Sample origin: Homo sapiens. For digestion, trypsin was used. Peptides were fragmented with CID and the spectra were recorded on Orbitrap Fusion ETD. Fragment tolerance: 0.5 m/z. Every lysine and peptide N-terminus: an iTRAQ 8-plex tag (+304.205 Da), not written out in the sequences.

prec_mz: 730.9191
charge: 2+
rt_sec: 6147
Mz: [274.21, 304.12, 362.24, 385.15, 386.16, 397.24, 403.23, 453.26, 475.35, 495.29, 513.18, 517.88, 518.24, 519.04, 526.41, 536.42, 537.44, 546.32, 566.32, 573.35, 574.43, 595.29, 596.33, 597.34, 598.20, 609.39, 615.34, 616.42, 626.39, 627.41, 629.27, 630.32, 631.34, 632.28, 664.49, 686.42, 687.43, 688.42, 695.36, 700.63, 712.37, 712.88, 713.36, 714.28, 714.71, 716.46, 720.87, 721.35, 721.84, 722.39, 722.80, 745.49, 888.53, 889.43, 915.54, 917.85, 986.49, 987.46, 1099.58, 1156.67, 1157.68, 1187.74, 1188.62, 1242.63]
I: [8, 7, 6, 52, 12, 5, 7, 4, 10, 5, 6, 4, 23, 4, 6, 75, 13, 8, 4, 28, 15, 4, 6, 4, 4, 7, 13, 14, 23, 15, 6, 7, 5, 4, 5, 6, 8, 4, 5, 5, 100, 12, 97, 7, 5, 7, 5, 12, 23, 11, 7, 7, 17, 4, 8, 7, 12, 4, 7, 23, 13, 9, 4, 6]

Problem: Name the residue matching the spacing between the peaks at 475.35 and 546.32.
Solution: They sit 70.97 apart, and that matches alanine (A) (residue mass 71.04).

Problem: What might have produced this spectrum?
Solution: GLAGLGDVAEVR
How sure: high, 99%

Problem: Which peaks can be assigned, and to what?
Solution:
385.15: y3-H2O
573.35: y5
518.24: a3
721.84: parent-H2O 2+
888.53: b7
986.49: y10
386.16: y3-H2O M+1
475.35: b2
1187.74: b10
915.54: y9
546.32: b3
274.21: y2
403.23: y3
716.46: b5
1099.58: y11
362.24: b1
889.43: b7 M+1
1188.62: b10 M+1

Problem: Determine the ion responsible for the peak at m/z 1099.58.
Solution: That peak, m/z 1099.58, is y11: the last 11 residues (LAGLGDVAEVR), charge 1+.

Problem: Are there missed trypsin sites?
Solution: No, none.

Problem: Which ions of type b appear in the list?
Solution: b1, b2, b3, b5, b7 and b10.